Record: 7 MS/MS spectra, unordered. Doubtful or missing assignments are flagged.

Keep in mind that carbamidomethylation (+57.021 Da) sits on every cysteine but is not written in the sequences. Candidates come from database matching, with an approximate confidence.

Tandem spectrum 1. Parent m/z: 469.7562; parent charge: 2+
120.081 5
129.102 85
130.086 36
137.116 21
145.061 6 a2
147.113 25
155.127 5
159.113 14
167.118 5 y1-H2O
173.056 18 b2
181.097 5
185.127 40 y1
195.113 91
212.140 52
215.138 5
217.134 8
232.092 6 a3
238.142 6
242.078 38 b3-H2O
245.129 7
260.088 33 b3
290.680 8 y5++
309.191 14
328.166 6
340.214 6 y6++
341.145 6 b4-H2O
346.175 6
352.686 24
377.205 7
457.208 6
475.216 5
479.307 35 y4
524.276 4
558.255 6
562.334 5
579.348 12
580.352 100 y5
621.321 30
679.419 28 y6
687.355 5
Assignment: DGSVTGTK[+8.0142]R[+10.0083]
Certainty: 99%

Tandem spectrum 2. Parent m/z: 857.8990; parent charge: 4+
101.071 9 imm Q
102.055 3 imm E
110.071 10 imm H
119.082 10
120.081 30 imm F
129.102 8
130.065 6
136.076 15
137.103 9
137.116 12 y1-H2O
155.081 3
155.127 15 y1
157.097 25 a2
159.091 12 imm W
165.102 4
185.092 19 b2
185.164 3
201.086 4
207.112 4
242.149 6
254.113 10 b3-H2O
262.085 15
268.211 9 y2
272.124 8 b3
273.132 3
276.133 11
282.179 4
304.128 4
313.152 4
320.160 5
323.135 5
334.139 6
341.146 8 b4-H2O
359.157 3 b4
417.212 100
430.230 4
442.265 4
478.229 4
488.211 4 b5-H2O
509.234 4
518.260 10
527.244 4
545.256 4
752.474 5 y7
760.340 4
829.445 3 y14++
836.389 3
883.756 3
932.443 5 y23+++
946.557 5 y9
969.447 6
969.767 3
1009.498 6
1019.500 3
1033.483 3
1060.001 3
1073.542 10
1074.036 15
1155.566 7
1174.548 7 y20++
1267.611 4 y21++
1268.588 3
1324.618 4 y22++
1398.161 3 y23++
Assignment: SPSSFQFNWTEEDTDR[+10.0083]TCFHGHSLQGVLK[+8.0142]
Certainty: 90%

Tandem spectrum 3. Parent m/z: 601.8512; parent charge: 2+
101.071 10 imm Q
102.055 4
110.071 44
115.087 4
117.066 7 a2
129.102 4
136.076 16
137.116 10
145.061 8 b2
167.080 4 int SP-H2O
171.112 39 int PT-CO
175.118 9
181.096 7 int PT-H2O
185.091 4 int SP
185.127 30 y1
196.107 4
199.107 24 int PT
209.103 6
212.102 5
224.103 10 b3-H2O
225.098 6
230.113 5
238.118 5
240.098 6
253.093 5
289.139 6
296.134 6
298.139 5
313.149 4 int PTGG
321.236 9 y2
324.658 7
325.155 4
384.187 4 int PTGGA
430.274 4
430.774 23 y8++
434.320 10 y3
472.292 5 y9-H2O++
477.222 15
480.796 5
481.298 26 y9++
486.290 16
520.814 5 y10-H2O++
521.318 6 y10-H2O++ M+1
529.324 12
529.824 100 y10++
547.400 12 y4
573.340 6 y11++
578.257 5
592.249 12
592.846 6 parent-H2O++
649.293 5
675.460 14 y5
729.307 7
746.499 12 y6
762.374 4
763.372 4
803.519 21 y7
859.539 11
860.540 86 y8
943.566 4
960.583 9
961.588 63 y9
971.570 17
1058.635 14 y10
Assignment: GSPTGGAQLLK[+8.0142]R[+10.0083]
Certainty: 99%

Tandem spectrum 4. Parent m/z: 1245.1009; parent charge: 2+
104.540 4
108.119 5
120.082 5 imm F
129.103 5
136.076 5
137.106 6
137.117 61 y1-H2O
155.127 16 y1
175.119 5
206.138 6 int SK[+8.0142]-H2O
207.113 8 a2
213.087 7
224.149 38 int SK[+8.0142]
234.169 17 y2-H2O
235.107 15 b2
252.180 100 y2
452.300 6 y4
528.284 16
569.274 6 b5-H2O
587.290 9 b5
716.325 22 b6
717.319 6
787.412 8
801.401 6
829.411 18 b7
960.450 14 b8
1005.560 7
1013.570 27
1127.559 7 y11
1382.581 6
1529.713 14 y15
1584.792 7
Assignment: SFSK[+8.0142]EELMSSDLEETAGSTSIPK[+8.0142]
Certainty: 90%

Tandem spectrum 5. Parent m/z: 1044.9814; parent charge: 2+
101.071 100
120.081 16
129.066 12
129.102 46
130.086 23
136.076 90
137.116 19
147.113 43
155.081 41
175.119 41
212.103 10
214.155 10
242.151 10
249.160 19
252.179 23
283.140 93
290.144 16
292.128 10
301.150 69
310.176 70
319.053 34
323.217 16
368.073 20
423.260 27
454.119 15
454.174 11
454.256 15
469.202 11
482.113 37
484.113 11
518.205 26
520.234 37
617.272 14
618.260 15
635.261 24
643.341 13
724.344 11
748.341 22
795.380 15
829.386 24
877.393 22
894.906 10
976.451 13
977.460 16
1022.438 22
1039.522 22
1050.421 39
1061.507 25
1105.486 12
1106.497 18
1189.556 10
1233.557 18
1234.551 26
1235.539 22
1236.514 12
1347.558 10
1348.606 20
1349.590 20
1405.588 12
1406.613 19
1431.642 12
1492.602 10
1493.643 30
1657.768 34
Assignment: unassigned

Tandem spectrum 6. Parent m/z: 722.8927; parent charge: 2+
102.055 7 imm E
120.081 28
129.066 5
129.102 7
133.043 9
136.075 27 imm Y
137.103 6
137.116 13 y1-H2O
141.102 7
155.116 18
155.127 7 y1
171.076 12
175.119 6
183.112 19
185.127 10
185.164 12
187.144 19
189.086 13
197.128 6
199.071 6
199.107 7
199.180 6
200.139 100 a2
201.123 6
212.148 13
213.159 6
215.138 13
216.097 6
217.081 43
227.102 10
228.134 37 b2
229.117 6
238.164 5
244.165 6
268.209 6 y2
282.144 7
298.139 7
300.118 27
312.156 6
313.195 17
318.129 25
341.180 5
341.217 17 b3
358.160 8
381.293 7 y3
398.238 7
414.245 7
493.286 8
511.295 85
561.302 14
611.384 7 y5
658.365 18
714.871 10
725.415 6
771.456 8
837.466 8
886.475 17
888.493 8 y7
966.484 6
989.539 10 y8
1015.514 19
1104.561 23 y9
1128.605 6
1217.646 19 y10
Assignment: NLLDTYNTELLK[+8.0142]
Certainty: 99%

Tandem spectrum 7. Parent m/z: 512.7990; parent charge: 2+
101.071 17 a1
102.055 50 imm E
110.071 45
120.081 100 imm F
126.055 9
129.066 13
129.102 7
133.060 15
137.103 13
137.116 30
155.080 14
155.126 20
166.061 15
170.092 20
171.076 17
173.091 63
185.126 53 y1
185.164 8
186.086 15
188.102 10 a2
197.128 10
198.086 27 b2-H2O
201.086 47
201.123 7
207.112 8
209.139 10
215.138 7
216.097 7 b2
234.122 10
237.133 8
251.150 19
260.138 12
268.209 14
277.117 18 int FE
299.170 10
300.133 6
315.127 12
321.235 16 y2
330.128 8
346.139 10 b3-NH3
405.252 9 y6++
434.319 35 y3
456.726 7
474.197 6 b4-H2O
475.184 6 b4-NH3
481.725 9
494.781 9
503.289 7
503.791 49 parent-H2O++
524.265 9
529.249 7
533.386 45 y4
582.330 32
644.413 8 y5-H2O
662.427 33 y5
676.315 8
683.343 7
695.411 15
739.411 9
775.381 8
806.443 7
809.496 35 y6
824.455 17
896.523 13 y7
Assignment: QSFEVLK[+8.0142]R[+10.0083]
Certainty: 99%

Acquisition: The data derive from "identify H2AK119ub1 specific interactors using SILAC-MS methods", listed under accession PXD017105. The sample comes from Homo sapiens. Conditions of this sample: strain: HEK293T; material: nuclear extract pull-down; extract: mononucleosome pull-down, in-gel digest; bait: H2AK119ub1 mononucleosome and unmodified H2A mononucleosome mixed. Enzymatic digestion was performed using trypsin. Instrument and fragmentation method: Q Exactive, HCD.